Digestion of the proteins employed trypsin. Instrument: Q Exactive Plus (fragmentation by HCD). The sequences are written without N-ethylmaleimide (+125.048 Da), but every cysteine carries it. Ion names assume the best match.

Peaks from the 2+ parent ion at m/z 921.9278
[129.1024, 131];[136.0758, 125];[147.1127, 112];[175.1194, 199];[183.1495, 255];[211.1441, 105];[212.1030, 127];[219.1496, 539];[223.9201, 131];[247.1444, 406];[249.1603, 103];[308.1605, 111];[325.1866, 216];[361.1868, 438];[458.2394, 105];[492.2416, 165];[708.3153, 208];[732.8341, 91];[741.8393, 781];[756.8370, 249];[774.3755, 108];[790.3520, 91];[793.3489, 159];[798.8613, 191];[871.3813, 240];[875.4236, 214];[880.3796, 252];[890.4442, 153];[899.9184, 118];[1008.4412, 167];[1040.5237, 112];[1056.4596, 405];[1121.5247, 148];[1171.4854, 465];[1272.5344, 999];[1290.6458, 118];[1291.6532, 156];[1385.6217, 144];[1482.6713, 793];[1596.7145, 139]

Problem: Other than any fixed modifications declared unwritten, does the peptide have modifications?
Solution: Yes. On the peptide: deamidation on N7.

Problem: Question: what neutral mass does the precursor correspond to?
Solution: 1841.841 Da, where the mass equals 2 times (m/z − 1.00728).

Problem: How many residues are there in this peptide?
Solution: It has 16 residues.

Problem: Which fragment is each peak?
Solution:
175.1194 → y1 +R
492.2416 → y4 +STE
708.3153 → y6 +TD
871.3813 → y7 +Y
1056.4596 → y9 +GQ
1171.4854 → y10 +N(+0.98)
1272.5344 → y11 +T
1385.6217 → y12 +I
1482.6713 → y13 +P
741.8393 → y13 2+
1596.7145 → y14 +N
798.8613 → y14 2+
247.1444 → b2 +FV
361.1868 → b3 +N
458.2394 → b4 +P
732.8341 → y13-H2O 2+
790.3520 → y14-NH3 2+
219.1496 → a2
183.1495 → int. PI-CO
211.1441 → int. PI
212.1030 → int. NP
325.1866 → int. NPI
136.0758 → imm(Y)

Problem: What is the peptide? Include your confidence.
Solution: FVNPITN(+0.98)GQYTDSTER
Probability: 0.99
Other candidates: n/a

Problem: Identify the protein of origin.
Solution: Transcriptional regulator ATRX homolog (XNP, Q9GQN5), residues 676 to 691.

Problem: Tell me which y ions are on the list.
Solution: y1, y4, y6, y7, y9, y10, y11, y12, y13 and y14.